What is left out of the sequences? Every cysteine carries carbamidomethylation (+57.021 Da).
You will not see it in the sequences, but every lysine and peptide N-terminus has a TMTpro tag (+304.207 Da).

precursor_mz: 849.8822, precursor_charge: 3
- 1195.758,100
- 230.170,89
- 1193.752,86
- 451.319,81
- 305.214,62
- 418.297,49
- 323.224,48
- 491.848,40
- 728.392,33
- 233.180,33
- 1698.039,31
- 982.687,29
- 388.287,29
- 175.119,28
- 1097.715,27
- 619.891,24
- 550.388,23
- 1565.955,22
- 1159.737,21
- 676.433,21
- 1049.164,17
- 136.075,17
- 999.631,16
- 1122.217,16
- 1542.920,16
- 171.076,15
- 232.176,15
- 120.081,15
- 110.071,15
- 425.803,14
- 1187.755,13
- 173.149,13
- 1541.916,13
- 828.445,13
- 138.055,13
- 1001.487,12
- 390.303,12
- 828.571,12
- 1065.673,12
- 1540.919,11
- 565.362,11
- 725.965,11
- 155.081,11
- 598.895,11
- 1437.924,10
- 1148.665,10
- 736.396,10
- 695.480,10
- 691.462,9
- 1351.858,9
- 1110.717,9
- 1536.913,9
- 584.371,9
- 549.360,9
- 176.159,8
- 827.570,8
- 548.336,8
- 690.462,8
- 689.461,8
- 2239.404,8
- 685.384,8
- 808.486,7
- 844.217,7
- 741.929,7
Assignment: LKPYGALVDKVK
Certainty: 0.99
Formula: C95[13C]28H207N19[15N]8O28 | Mass error: -2.3 ppm | Explained intensity: 41% | Bond coverage: 10 of 11 | Neutral mass: 2546.625 Da | Residues the ladder does not order: P3-Y4
Assigned peaks: 451.319 y1, 550.388 y2, 982.687 y3, 491.848 y3 2+, 1097.715 y4, 549.360 y4 2+, 598.895 y5 2+, 1437.924 y8, 1698.039 y10, 1065.673 y11 2+, 418.297 b1, 425.803 b2 2+, 1110.717 b4, 584.371 b5 2+, 619.891 b6 2+, 1351.858 b7, 676.433 b7 2+, 725.965 b8 2+, 1565.955 b9, 999.631 b10 2+, 1049.164 b11 2+, 390.303 a1, 136.075 imm. Y, 305.214 intact tag

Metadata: This sample is of Homo sapiens origin. Digested with trypsin. Instrument: Orbitrap Exploris 480, HCD.